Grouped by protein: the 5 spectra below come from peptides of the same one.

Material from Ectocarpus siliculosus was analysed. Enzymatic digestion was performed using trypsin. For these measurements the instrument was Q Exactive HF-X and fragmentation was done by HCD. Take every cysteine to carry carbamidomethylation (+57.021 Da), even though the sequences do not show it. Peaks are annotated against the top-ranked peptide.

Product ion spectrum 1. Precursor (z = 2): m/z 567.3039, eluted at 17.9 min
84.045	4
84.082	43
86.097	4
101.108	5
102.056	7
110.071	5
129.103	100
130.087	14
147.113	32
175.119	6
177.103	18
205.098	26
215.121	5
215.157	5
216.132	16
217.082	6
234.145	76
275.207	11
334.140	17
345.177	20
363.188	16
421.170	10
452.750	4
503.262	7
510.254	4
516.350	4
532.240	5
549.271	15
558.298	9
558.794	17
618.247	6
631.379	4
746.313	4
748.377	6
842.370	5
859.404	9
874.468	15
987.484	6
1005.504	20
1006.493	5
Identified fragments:
y1 147.11
y2 275.21
y4 516.35
y5 631.38
y7 874.47
y8 1005.50
y8(2+) 503.26
b5 618.25
b6 746.31
b7 859.40
b8 987.48
y1-H2O 129.10
y1-NH3 130.09
b7-NH3 842.37
a1 101.11
precursor-H2O(2+) 558.30
precursor-NH3(2+) 558.79
imm(E-H2O) 84.05
imm(K-NH3) 84.08
imm(L/I) 86.10
imm(E) 102.06
Leading candidate: KMNEDQLKK (high)

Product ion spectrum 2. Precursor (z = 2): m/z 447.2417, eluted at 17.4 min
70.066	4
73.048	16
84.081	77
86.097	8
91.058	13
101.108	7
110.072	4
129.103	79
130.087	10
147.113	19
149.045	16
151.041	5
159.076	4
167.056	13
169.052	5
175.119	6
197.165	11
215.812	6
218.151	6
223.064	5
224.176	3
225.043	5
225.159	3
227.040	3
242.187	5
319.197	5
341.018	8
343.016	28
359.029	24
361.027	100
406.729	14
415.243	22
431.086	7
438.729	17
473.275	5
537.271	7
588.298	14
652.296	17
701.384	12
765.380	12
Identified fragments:
y1 147.11
y2 218.15
y3 319.20
y5 537.27
y6 652.30
y7 765.38
b2 242.19
y1-H2O 129.10
y1-NH3 130.09
y5-CH4SO 473.28
y6-CH4SO 588.30
y7-CH4SO 701.38
b2-H2O 224.18
b2-NH3 225.16
a1 101.11
precursor-CH4SO(2+) 415.24
precursor-NH3(2+) 438.73
imm(K-NH3) 84.08
imm(L/I) 86.10
Leading candidate: KLDAM[Oxidation]TAK (high)

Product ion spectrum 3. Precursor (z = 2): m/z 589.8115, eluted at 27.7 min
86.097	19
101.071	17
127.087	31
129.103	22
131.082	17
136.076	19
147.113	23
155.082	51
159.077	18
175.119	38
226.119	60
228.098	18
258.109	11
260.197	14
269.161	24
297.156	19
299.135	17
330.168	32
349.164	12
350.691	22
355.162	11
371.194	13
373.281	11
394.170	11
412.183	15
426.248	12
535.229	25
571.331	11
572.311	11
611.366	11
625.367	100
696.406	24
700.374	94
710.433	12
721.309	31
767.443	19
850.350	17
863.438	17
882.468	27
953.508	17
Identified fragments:
y1 147.11
y7 625.37
y8 696.41
y9 767.44
y10 882.47
y11 953.51
b2 155.08
b3 226.12
b4 297.16
b5 412.18
y1-H2O 129.10
b5-H2O 394.17
a2 127.09
a4 269.16
internal-AAD 258.11
internal-PAAD 355.16
Leading candidate: GPAADAAPPAAAAK (high)
Further peaks fit a co-eluting peptide: IEQVVGKPPGR [z=2] - y1 175.12, b3 371.19, y4 426.25, y6 611.37, y7 710.43

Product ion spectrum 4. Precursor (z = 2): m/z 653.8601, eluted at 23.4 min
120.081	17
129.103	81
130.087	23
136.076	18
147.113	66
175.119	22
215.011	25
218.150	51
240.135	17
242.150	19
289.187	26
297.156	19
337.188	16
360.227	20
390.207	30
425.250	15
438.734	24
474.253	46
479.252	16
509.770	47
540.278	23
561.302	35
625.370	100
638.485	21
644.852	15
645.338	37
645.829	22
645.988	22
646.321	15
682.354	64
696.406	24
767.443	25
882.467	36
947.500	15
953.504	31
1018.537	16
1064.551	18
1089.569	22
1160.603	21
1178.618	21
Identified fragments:
y1 147.11
y2 218.15
y3 289.19
y4 360.23
y7 625.37
y8 696.41
y9 767.44
y10 882.47
y11 953.50
y13(2+) 561.30
y14 1178.62
b5 425.25
b6 540.28
b8 682.35
b9(2+) 390.21
b10(2+) 438.73
b11 947.50
b11(2+) 474.25
b12 1018.54
b12(2+) 509.77
b13 1089.57
b14 1160.60
y1-H2O 129.10
y1-NH3 130.09
b4-NH3 337.19
b7-H2O(2+) 297.16
precursor-H2O(2+) 644.85
internal-PAA 240.14
Leading candidate: KGPAADAAPPAAAAK (high)

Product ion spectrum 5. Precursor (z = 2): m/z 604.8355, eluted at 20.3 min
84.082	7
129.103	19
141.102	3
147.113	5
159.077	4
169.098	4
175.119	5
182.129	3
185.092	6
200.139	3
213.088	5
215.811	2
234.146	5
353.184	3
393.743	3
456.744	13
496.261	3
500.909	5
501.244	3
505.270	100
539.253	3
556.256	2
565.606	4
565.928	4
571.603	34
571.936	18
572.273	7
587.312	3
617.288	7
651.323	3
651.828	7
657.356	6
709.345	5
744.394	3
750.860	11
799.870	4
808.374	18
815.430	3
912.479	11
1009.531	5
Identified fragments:
y1 147.11
y2 234.15
y7 657.36
y8 744.39
y9 815.43
y10 912.48
y10(2+) 456.74
y11 1009.53
y11(2+) 505.27
b2 200.14
y1-H2O 129.10
y11-H2O(2+) 496.26
b2-H2O 182.13
internal-AP-CO 141.10
internal-AS 159.08
internal-AP 169.10
internal-SP 185.09
internal-PPAS 353.18
imm(K-NH3) 84.08
Leading candidate: KAPPASPPSAASK (high)

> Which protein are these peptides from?
Uncharacterized protein (Esi_0283_0013, D8LK88).

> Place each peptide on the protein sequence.
KGPAADAAPPAAAAK (581-595), GPAADAAPPAAAAK (582-595), KAPPASPPSAASK (630-642), KMNEDQLKK (837-845), KLDAMTAK (845-852).

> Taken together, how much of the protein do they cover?
Of the 902 residues in the protein, the peptides cover 44, or 5%.